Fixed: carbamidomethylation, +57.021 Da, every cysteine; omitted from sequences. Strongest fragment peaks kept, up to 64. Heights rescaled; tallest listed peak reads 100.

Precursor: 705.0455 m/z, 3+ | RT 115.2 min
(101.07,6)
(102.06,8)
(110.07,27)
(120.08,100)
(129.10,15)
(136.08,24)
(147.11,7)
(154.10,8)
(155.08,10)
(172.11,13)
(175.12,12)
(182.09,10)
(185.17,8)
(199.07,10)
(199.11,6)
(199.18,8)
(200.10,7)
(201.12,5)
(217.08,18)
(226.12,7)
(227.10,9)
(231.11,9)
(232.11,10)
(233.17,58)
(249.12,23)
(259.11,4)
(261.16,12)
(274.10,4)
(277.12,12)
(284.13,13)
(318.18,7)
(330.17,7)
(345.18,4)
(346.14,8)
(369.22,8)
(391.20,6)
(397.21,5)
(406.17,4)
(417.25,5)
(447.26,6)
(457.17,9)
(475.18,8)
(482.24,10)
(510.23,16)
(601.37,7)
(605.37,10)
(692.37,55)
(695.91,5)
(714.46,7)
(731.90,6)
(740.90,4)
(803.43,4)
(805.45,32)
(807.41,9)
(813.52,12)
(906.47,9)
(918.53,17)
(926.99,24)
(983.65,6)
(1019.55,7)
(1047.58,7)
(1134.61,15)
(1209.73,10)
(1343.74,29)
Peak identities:
Q immonium	101.07
E immonium	102.06
H immonium	110.07
F immonium	120.08
y1+	175.12
int. SE-H2O	199.07
int. IS	201.12
int. SE	217.08
int. PQ	226.12
a2+	233.17
int. FE-CO	249.12
int. FE-H2O	259.11
b2+	261.16
int. SEG	274.10
int. FE	277.12
y5++	318.18
int. ISE	330.17
y6+	692.37
y13-H2O++	731.90
y13++	740.90
y7+	807.41
y8+	906.47
y17++	926.99
y9+	1019.55
y12+	1343.74
Rank 1: FISEGVHPQVIVDGFEIAR
Assignment confidence: confident, 99%
Modified residues: none
Theoretical neutral mass: 2112.1004 Da
Error: +6.8 ppm
Matched intensity: 55%
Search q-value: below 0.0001
From protein: T-complex protein 1 subunit zeta (CCT6, A0A1D8PMN9)
Taxon: Candida albicans
Measured neutral mass: 2112.115 Da
Order not fixed by the main ion series: F1-I2, S3-V6, P8-V10, F15-A18
Looks chimeric with: QAPEGIVIALVGNK (2+, m/z 704.92): y1+ 147.11, b2+ 200.10, y4+ 417.25, y6+ 601.37, y7+ 714.46, y8+ 813.52, y12+ 1209.73

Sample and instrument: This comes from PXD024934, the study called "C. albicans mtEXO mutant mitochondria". Taxonomy: Candida albicans. The sample: material: isolated mitochondria; extract: FASP trypsin digest. The digesting enzyme was trypsin. Spectra were recorded on LTQ Orbitrap Elite using HCD fragmentation.